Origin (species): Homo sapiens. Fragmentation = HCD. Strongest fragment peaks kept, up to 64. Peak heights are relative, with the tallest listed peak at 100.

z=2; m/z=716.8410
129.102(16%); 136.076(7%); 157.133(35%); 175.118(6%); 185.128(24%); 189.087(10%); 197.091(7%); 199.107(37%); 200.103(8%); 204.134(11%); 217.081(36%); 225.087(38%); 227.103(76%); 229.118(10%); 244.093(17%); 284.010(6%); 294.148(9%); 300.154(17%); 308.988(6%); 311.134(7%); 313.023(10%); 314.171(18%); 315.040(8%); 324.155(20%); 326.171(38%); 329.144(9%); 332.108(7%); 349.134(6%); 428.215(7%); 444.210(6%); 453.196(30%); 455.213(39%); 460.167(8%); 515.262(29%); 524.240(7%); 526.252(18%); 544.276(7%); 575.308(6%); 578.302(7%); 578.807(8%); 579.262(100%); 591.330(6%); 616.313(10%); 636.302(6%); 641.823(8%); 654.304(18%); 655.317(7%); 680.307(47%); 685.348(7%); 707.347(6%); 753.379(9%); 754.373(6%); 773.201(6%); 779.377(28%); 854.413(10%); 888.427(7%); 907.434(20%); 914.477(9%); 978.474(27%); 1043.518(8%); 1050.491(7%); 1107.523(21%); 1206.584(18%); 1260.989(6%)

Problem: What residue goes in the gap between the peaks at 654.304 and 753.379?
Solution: Peak-to-peak difference 99.075; matches valine (V), residue mass 99.068.

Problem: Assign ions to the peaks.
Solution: y2 +M[+15.9949]K = 294.15 | y5 +PGM = 579.26 | y6 +T = 680.31 | y7 +V = 779.38 | y8 +Q = 907.43 | y9 +A = 978.47 | y10 +E = 1107.52 | y11 +V = 1206.58 | b2 +PE = 227.10 | b3 +V = 326.17 | b4 +E = 455.21 | b5 +A = 526.25 | b6 +Q = 654.30 | b7 +V = 753.38 | b8 +T = 854.41 | y1-H2O = 129.10 | y5-CH4SO = 515.26 | y6-CH4SO = 616.31 | y9-CH4SO = 914.48 | y10-CH4SO = 1043.52 | b6-H2O = 636.30 | a2 = 199.11 | int(AQ) = 200.10 | int(EV) = 229.12 | int(VEA) = 300.15 | int(EAQ-H2O) = 311.13 | int(EAQ) = 329.14 | int(VEAQ) = 428.22

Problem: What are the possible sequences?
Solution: PEVEAQVTPGMM[+15.9949]K
Confidence: 90%
Other contenders: PEVEAQVTPGM[+15.9949]MK (5%)
Too few site-determining ions to place the modification firmly.

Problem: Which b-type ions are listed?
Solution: b2, b3, b4, b5, b6, b7 and b8.

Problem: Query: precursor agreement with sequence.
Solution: By calculation the m/z is 716.8442, which means an error of -4.4 ppm.

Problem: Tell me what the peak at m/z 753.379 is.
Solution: At m/z 753.379: b7, corresponding to the first 7 residues (PEVEAQV), charge 1+.